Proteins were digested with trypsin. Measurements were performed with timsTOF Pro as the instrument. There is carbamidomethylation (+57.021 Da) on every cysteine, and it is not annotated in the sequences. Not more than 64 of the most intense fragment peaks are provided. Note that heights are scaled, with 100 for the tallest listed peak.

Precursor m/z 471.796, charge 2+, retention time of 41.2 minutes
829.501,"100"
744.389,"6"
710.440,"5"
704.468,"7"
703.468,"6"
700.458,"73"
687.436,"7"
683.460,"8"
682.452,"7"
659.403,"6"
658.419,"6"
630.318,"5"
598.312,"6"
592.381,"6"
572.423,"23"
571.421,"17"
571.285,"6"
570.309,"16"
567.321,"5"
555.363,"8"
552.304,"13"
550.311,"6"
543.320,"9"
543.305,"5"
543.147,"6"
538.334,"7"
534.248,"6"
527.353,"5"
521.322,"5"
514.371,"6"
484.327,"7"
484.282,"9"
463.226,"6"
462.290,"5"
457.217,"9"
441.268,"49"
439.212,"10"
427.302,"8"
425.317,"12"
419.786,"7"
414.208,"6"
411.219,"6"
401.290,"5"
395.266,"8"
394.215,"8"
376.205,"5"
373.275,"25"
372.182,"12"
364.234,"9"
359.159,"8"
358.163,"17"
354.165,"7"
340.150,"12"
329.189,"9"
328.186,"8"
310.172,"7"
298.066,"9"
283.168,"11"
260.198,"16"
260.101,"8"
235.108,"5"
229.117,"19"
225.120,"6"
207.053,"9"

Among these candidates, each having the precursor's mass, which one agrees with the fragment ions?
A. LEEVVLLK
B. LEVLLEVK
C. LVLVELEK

It is A, LEEVVLLK. b and y ions matched: 7 for A, 2 for B and 2 for C.

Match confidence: 98%
Marked peaks:
- 225.120: b2-H2O
- 260.198: y2
- 328.186: int EVV
- 340.150: int EEV-H2O
- 354.165: b3-H2O
- 358.163: int EEV
- 372.182: b3
- 373.275: y3
- 441.268: int EVVL
- 552.304: b5-H2O
- 570.309: b5
- 571.421: y5
- 682.452: y6-H2O
- 700.458: y6
- 829.501: y7